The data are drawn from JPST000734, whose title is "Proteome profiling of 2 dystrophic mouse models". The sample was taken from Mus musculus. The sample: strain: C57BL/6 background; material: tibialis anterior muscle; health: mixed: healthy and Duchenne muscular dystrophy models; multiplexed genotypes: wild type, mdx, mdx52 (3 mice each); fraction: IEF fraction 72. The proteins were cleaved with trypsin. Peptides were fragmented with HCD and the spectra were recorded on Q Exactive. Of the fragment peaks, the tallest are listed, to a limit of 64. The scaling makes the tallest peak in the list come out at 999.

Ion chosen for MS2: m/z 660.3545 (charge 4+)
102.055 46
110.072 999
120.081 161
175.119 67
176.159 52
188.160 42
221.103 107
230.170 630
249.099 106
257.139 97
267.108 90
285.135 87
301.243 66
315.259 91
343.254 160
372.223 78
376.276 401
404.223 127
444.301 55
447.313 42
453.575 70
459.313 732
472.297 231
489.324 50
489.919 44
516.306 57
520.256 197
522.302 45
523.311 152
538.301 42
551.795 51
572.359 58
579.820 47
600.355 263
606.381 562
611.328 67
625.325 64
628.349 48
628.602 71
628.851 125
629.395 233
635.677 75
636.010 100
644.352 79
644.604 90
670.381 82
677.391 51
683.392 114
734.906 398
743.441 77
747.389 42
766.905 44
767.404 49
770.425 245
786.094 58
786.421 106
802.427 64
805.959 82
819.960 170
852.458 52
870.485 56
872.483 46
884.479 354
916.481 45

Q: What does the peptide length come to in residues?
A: It has 16 residues.

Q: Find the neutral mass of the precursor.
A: Subtract 1.00728 from the m/z and multiply the result by 4: 2637.389 Da.

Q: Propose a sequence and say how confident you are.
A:
* [TMT6plex]-LEQM[Oxidation]PSK[TMT6plex]EDAVEHFM[Oxidation]K[TMT6plex] (very strong, 99%)

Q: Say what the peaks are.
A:
102.055,immonium E
110.072,immonium H
120.081,immonium F
230.170,whole tag
315.259,a1+
343.254,b1+
372.223,y4-CH4SO++
376.276,y1+
404.223,y4++
444.301,a2+
459.313,y2-CH4SO+
472.297,b2+
523.311,y2+
572.359,a3+
600.355,b3+
606.381,y3-CH4SO+
644.352,prec-CH4SO++++
644.604,prec-CH4SO++++ isotope
670.381,y3+
683.392,b4-CH4SO+
743.441,y4-CH4SO+
747.389,b4+
766.905,b9++
767.404,b9++ isotope
786.421,int. PSK[TMT6plex]ED
802.427,b10++
872.483,y5-CH4SO+
916.481,b12++

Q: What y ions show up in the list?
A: y1, y2, y3 and y4.

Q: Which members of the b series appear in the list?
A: b1, b2, b3, b4, b9, b10 and b12.